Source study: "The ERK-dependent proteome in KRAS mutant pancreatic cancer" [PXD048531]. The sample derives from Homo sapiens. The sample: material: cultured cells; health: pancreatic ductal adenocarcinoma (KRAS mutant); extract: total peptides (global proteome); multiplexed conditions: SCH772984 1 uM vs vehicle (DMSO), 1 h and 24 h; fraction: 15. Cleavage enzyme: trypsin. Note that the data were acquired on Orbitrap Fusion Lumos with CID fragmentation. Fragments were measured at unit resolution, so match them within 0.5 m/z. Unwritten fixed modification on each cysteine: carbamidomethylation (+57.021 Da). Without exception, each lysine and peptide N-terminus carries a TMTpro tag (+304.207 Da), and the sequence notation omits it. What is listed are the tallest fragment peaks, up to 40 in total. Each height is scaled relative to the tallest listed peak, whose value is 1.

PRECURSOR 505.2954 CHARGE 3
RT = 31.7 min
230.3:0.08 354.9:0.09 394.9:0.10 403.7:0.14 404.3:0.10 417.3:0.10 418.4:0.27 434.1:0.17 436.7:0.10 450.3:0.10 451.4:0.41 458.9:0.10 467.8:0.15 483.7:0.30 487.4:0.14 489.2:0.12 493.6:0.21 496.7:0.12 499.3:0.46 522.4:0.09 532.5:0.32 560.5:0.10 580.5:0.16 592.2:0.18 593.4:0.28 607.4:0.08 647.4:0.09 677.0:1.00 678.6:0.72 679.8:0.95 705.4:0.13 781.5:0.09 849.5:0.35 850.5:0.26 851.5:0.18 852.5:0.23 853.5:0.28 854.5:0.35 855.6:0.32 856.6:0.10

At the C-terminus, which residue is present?
Lysine, written K.

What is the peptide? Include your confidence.
LPYQCPK [0.90]

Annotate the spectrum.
[(678.6, "b3"), (499.3, "precursor-H2O^3"), (451.4, "y1"), (532.5, "b6^2"), (483.7, "b5^2"), (418.4, "b1"), (403.7, "b4^2"), (487.4, "a2"), (394.9, "b4-H2O^2"), (354.9, "y3^2")]

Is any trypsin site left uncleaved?
Zero.

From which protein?
Complement factor I (CFI, P05156), residues 63 to 69.

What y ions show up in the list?
y1 and y3.